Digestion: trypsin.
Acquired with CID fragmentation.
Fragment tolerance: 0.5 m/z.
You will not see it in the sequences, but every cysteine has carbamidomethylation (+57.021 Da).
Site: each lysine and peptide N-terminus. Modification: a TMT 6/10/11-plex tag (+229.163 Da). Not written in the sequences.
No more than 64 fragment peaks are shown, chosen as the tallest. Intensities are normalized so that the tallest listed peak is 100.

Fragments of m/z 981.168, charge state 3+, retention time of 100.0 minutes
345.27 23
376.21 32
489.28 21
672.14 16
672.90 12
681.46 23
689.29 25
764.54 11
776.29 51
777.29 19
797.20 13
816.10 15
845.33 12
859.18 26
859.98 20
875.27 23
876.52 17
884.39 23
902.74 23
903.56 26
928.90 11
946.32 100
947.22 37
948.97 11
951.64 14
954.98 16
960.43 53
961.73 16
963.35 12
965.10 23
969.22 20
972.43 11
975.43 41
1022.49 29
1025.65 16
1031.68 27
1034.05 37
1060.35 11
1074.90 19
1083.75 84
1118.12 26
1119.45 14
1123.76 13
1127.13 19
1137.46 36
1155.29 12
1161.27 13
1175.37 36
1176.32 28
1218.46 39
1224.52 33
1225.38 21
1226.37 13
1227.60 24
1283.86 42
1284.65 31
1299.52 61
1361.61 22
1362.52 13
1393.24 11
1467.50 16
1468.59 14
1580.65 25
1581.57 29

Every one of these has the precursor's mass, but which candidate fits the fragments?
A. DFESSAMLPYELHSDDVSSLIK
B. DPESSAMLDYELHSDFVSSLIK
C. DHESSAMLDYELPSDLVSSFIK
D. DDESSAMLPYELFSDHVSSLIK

Candidate B. The b and y ions that match come to 13 for A, 26 for B, 11 for C and 18 for D.

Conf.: 0.99
Interpreted peaks:
b(17)++ 1083.75
y(21)++ 1299.52
b(15)++ 960.43
y(5) 776.29
b(21)++ 1283.86
b(16)++ 1034.05
b(9) 1175.37
y(8) 1137.46
y(9) 1224.52
y(1) 376.21
b(12) isotope 1581.57
y(7) 1022.49
b(9) isotope 1176.32
b(13)++ 859.18
b(12) 1580.65
y(4) 689.29
b(14)++ 902.74
y(10)++ 681.46
y(13)++ 884.39
y(4)++ 345.27
y(10) 1361.61
y(2) 489.28
y(9) isotope 1225.38
y(5) isotope 777.29
b(18)++ 1127.13
b(11) 1467.50
b(6) 816.10
b(11) isotope 1468.59
y(8)-H2O 1119.45
y(10) isotope 1362.52
b(8) 1060.35